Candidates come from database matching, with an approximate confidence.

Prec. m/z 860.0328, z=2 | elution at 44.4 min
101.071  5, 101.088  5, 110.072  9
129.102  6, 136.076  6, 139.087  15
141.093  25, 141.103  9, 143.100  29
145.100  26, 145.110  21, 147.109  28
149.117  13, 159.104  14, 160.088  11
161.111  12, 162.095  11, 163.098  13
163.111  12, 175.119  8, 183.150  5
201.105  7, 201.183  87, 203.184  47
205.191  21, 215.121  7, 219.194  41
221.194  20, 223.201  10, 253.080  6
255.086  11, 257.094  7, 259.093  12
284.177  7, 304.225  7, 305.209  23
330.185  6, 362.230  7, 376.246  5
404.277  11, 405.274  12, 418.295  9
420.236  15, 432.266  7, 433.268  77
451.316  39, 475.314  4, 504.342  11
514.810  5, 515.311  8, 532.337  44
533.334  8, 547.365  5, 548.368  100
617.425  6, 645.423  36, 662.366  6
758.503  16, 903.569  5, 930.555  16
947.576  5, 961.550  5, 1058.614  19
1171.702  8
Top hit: [+304.2054]-QVLLGDQIPK[+304.2054]
ID confidence: 0.99
Next best: none
Modified residues: an iTRAQ 8-plex tag on the N-terminus and an iTRAQ 8-plex tag on K10
Formula: C64[13C]14H135N19[15N]2O21
Explained intensity: 39%
Bonds covered: 8 of 9
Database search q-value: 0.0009
Protein's organism: Homo sapiens
Measured neutral mass: 1718.051 Da
Residues whose order the peaks leave open: G5-D6
Ions assigned: 451.316: y1, 548.368: y2, 961.550: y6, 433.268: b1, 532.337: b2, 645.423: b3, 758.503: b4, 930.555: b6, 1058.614: b7, 1171.702: b8, 515.311: b2-NH3, 405.274: a1, 504.342: a2, 617.425: a3, 101.071: immonium Q, 305.209: whole tag

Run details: Taxonomy: Homo sapiens. Conditions of this sample: material: uterosacral ligament connective tissue. The peptides come from proteins digested with trypsin. The mass spectrometer was Q Exactive.